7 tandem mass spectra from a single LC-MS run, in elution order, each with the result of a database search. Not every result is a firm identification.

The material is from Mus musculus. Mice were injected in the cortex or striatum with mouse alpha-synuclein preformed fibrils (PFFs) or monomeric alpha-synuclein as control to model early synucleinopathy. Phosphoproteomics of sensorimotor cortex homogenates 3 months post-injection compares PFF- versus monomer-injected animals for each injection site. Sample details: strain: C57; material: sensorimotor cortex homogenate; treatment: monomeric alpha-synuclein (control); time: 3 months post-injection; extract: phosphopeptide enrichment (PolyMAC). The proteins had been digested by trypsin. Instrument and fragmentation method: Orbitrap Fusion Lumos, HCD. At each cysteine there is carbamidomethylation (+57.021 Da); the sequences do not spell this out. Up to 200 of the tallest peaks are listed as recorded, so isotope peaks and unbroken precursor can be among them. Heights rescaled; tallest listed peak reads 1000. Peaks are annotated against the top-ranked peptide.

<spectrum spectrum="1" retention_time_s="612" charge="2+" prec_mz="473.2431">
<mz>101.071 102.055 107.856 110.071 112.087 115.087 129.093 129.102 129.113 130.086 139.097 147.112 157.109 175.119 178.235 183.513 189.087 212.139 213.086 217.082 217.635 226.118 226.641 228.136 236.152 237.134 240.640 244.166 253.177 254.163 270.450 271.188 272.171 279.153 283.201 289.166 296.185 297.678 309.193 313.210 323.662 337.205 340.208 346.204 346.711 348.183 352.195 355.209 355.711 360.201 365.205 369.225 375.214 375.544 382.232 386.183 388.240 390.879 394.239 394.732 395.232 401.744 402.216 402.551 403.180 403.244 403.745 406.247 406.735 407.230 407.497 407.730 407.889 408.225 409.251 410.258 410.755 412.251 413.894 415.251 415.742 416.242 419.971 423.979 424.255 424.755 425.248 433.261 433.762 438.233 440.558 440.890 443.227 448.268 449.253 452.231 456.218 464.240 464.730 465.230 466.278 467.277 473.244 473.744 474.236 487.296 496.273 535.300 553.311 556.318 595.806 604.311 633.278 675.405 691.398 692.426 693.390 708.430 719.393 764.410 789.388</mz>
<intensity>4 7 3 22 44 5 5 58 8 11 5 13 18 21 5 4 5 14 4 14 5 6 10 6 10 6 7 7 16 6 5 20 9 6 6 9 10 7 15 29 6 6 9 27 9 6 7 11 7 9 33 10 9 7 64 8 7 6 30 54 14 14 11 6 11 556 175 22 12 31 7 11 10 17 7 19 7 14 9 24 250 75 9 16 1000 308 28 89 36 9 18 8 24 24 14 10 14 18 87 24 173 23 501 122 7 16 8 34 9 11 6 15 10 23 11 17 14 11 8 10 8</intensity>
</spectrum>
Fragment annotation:
175.119: y1
272.171: y2
369.225: y3
466.278: y4
633.278: y5
789.388: y6
313.210: b2
386.183: b6 2+
157.109: y1-H2O
254.163: y2-H2O
352.195: y3-NH3
448.268: y4-H2O
449.253: y4-NH3
535.300: y5-H3PO4
691.398: y6-H3PO4
346.204: y6-H3PO4 2+
296.185: b2-NH3
382.232: b3-H3PO4
129.113: a1
424.255: precursor-H3PO4 2+
464.240: precursor-H2O 2+
464.730: precursor-NH3 2+
473.244: precursor 2+
112.087: imm(R-NH3)
424.755: precursor-H3PO4 2+ M+1
465.230: precursor-NH3 2+ M+1
467.277: y4 M+1
473.744: precursor 2+ M+1
ID: RRS(+79.97)PPPR
Estimated confidence: 80%

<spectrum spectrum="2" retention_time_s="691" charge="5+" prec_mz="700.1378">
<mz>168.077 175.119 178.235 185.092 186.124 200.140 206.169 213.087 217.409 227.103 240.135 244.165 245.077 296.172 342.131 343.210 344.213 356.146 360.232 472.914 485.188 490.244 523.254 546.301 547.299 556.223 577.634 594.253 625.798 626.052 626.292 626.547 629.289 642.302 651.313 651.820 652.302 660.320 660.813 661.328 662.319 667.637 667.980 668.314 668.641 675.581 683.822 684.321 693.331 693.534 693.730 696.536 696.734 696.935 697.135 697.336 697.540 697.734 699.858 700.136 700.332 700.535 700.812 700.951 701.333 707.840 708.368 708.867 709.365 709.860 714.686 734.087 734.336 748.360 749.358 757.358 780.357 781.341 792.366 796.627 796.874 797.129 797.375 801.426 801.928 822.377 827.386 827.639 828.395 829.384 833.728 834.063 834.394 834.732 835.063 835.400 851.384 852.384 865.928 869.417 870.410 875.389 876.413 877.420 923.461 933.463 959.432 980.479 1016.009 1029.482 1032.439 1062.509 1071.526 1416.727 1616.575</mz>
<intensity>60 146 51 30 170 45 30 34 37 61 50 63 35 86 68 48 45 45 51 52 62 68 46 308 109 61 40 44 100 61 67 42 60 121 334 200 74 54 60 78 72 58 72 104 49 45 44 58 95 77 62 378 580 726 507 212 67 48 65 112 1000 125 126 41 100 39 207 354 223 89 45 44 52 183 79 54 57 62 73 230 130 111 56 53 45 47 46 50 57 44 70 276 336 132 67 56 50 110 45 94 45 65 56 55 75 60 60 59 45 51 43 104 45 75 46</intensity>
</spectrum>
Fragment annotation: no ion series assigned
ID: unknown

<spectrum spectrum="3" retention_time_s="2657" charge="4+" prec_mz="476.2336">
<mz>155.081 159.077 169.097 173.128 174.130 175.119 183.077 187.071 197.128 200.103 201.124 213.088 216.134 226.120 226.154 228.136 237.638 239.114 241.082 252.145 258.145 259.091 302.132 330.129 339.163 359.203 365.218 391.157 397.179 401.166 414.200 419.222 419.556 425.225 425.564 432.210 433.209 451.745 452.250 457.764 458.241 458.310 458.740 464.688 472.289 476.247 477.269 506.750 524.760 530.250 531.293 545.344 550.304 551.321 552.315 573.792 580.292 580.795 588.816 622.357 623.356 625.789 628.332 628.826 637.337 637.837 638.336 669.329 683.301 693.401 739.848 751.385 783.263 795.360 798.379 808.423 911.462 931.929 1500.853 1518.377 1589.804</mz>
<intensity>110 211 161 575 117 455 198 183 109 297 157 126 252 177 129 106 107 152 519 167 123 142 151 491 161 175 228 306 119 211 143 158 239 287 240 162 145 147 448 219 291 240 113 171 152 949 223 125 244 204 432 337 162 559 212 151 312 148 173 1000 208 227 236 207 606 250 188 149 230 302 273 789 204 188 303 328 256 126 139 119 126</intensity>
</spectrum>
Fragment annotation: no ion series assigned
ID: no peptide assigned

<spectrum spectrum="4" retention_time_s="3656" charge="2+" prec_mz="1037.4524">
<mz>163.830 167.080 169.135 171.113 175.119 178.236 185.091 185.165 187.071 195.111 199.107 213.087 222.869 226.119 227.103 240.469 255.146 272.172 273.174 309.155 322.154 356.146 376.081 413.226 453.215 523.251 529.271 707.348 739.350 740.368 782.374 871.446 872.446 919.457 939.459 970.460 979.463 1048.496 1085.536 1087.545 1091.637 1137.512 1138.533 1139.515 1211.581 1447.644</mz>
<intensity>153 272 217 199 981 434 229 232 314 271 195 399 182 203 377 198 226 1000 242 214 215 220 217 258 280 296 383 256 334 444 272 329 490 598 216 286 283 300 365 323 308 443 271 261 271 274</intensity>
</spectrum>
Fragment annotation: no ion series assigned
ID: no peptide assigned

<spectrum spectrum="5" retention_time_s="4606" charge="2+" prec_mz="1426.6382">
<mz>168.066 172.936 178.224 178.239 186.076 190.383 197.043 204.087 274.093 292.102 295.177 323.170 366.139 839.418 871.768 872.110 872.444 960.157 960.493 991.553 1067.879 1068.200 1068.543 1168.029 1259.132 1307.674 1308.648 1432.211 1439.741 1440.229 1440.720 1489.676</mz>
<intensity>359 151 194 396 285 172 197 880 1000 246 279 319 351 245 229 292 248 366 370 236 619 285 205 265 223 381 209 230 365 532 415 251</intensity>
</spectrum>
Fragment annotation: no ion series assigned
ID: no confident match

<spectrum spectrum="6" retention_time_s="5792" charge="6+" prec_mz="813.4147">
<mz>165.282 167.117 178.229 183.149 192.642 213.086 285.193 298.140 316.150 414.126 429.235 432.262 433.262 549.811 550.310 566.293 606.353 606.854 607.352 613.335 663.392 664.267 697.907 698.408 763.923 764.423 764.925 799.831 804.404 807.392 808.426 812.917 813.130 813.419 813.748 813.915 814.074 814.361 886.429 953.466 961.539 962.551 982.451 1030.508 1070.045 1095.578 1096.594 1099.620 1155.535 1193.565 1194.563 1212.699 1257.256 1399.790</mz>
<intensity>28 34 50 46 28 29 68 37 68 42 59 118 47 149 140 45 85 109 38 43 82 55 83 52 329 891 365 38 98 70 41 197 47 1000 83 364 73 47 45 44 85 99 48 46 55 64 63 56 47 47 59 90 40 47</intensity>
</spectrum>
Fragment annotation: no ion series assigned
ID: no reliable match

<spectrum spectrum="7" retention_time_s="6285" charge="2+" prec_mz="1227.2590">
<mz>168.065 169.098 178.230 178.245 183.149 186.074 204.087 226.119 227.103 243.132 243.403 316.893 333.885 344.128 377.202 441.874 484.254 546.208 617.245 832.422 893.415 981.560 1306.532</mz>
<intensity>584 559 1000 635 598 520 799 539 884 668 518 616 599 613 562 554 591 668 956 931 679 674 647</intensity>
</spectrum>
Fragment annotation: no ion series assigned
ID: unidentified